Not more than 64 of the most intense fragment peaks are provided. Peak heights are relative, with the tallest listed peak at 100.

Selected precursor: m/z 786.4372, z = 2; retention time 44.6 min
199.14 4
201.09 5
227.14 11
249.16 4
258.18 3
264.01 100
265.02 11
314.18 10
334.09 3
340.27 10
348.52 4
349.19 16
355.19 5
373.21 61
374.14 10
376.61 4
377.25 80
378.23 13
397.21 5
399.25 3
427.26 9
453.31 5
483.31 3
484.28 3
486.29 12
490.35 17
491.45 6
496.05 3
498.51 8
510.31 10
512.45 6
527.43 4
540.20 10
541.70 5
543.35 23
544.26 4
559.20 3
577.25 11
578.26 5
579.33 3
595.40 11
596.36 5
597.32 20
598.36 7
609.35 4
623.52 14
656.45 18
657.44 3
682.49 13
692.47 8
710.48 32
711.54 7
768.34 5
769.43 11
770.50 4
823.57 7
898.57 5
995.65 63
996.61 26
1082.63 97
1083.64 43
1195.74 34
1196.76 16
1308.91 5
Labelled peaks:
y2-H2O: 258.18
b2: 264.01
a3: 349.19
y3-H2O: 355.19
y3: 373.21
y3 isotope: 374.14
b3: 377.25
b3 isotope: 378.23
y4: 486.29
b4: 490.35
b4 isotope: 491.45
y9 2+: 498.51
y5: 543.35
y5 isotope: 544.26
b5-H2O: 559.20
b5: 577.25
b5 isotope: 578.26
y6: 656.45
y6 isotope: 657.44
y7: 769.43
y7 isotope: 770.50
y9: 995.65
y9 isotope: 996.61
y10: 1082.63
y10 isotope: 1083.64
y11: 1195.74
y11 isotope: 1196.76
y12: 1308.91
Rank 1: (+43.01)-GYLISPEILGLPEK
Conf.: good, 85%
Molecular formula: C73H118N16O22 | Monoisotopic mass: 1570.8607 Da | Intensity explained: 72%

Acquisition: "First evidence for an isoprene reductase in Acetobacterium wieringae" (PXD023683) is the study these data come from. Recorded for this sample: organism: enrichment culture (Acetobacterium wieringae and Comamonas sp.); material: cells; medium: H2/bicarbonate minimal medium; treatment: isoprene; time: 10 days. The digesting enzyme was trypsin. Fragmentation: HCD; instrument: Orbitrap Fusion Lumos. Fragment m/z values are accurate only to about 0.5.